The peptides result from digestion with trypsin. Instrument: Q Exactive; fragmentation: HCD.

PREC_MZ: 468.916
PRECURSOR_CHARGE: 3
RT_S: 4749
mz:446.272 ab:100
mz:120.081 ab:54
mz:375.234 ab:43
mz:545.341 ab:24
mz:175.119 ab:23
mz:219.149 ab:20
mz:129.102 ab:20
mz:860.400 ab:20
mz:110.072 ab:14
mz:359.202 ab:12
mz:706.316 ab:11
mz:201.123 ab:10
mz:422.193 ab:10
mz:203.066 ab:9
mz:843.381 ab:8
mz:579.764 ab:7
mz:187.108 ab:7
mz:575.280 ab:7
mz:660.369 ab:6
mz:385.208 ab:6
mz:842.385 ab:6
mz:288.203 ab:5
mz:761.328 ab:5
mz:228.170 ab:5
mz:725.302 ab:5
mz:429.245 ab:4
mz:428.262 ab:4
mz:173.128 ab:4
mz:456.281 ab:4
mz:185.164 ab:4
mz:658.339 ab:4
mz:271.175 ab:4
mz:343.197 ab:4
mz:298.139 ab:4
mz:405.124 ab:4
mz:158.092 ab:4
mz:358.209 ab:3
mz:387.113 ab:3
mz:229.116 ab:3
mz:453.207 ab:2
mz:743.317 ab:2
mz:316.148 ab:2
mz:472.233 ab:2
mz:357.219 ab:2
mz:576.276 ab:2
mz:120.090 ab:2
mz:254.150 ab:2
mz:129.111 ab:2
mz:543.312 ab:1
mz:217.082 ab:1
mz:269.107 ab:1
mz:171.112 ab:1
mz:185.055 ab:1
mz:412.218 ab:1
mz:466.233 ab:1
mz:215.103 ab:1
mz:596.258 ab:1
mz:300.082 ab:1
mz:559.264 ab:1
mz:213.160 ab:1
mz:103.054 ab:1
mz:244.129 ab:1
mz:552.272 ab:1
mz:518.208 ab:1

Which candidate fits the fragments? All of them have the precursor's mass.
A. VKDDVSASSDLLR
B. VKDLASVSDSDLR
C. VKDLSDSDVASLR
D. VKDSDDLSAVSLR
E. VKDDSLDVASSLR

C, namely VKDLSDSDVASLR. b and y ions matched: 5 for A, 7 for B, 12 for C, 8 for D and 8 for E.

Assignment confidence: high
Peak annotations: 175.12 is y1 +R; 288.20 is y2 +L; 375.23 is y3 +S; 446.27 is y4 +A; 545.34 is y5 +V; 660.37 is y6 +D; 228.17 is b2 +VK; 343.20 is b3 +D; 456.28 is b4 +L; 543.31 is b5 +S; 658.34 is b6 +D; 860.40 is b8 +SD; 158.09 is y1-NH3; 271.18 is y2-NH3; 358.21 is y3-NH3; 428.26 is y4-H2O; 429.25 is y4-NH3; 842.39 is b8-H2O; 422.19 is b8-NH3++; 171.11 is int VA; 173.13 is int LS-CO; 185.06 is int SD-H2O; 187.11 is int DV-CO; 201.12 is int LS; 203.07 is int SD; 215.10 is int DV; 229.12 is int DL; 244.13 is int KD; 298.14 is int DLS-H2O; 316.15 is int DLS; 405.12 is int SDSD